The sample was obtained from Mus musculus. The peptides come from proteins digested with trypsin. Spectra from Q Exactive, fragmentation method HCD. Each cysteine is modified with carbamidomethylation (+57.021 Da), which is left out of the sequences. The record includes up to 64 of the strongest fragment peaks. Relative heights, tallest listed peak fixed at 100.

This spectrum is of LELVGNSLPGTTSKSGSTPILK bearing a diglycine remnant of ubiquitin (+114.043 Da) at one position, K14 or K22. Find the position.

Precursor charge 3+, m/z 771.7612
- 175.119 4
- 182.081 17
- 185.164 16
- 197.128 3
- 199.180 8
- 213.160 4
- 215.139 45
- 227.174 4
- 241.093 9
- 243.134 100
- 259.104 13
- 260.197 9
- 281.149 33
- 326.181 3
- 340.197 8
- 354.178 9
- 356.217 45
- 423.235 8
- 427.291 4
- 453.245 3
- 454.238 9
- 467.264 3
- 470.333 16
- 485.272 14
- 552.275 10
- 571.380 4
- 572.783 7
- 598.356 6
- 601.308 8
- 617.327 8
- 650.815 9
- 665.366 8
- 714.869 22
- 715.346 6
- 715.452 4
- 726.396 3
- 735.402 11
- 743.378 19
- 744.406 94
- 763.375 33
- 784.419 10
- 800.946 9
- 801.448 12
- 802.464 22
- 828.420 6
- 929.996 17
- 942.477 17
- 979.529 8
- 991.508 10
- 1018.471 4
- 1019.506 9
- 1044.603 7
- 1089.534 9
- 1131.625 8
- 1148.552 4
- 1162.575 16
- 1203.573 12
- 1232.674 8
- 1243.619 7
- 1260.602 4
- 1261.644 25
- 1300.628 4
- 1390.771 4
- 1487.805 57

Localized to K14: LELVGNSLPGTTSK[GG]SGSTPILK. y2 at 260.197, y4 at 470.333 and y8 at 802.464 can be explained by K14 but not by K22.

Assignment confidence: almost certain
Annotated peaks: internal LV-CO at 185.164, internal IL-CO at 199.180, internal LV at 213.160, a2 at 215.139, internal IL at 227.174, internal GNS-H2O at 241.093, b2 at 243.134, internal GNS at 259.104, y2 at 260.197, b3 at 356.217, y4 at 470.333, y5 at 571.380, y14-H2O++ at 735.402, y14++ at 744.406, y15++ at 800.946, y15++ M+1 at 801.448, y8 at 802.464, y18++ at 929.996, y19++ at 979.529, y9 at 1044.603, y10 at 1131.625, y11 at 1232.674, y14 at 1487.805